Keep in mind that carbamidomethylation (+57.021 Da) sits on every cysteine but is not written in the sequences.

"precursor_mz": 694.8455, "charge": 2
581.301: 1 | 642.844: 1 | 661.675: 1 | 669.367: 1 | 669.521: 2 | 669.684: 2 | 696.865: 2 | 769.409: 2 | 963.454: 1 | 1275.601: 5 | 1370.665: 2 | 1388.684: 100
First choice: LPSQEK[+86.0368]ACDVR
Match probability: 0.40
Precursor neutral mass: 1387.676 Da
Interpreted peaks: b6 = 769.409, y7 = 963.454, y10 = 1275.601, prec = 1388.684

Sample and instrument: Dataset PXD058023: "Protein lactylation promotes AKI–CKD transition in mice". The sample derives from Mus musculus. Recorded for this sample: material: kidney. The sample was digested using trypsin. Which instrument? timsTOF Pro. The peak lists were processed by MaxQuant, which moves fragments of known charge to their 1+ m/z.